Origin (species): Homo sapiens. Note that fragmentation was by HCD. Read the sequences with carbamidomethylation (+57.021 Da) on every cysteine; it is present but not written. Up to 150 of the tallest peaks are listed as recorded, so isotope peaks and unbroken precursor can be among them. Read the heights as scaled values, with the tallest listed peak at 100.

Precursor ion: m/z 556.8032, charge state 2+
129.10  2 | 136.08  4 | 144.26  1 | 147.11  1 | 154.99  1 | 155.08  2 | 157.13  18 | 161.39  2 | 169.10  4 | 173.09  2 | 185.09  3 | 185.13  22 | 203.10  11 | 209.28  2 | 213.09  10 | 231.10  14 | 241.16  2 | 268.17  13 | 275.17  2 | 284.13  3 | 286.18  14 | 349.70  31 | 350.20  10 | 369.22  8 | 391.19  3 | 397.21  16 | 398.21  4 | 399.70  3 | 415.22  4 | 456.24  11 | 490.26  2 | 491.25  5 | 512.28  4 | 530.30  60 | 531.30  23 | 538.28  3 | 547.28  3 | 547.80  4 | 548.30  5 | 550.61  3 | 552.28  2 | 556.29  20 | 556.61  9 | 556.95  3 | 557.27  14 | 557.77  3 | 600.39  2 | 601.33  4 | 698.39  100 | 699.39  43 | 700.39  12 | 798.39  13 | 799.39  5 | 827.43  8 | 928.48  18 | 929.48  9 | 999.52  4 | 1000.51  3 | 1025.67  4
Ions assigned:
147.11  y1 +K
275.17  y2 +Q
530.30  y5 +PGT
601.33  y6 +A
698.39  y7 +P
349.70  y7^2
827.43  y8 +E
928.48  y9 +T
999.52  y10 +A
185.13  b2 +LA
286.18  b3 +T
415.22  b4 +E
129.10  y1-18
512.28  y5-18
491.25  y10-18^2
268.17  b3-18
397.21  b4-18
157.13  a2
547.80  parent-18^2
548.30  parent-17^2
155.08  PG internal
169.10  PA internal
173.09  AT internal
203.10  TE-28 internal
213.09  TE-18 internal
231.10  TE internal
552.28  PAPGTQ internal
350.20  y7^2 iso1
398.21  b4-18 iso1
531.30  y5 iso1
699.39  y7 iso1
700.39  y7 iso2
929.48  y9 iso1
1000.51  y10 iso1
Interpretation: LATEPAPGTQK
Confidence in the match: 99%
Modified residues: none
Share of listed intensity explained: 79%
Backbone bonds with an ion: 8 of 10